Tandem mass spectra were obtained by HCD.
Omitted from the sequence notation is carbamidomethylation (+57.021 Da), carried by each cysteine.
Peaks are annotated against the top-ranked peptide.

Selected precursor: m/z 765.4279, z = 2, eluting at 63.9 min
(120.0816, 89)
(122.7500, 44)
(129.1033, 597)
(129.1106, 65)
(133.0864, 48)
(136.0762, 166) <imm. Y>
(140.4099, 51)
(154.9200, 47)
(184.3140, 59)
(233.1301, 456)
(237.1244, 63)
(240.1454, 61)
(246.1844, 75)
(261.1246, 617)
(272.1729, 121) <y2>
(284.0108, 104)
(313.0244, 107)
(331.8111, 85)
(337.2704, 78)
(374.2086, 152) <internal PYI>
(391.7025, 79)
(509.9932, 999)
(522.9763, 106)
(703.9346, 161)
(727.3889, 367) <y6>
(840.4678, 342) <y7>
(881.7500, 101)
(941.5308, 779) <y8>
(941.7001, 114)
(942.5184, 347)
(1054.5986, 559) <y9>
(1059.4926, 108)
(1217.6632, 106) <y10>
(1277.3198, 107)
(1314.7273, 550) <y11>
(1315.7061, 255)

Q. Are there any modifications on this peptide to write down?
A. No.

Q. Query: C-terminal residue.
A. It is arginine (R).

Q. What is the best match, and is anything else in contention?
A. SKPYITINNLNPR [98%]

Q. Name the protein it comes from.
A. Pregnancy-specific beta-1-glycoprotein 4 (PSG4, Q00888), residues 240 to 252.

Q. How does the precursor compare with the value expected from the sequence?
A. Calculation gives m/z 765.4254, hence an error of +3.3 ppm.

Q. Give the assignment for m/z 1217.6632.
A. The peak at m/z 1217.6632 comes from y10, that is, the last 10 residues (YITINNLNPR), charge 1+.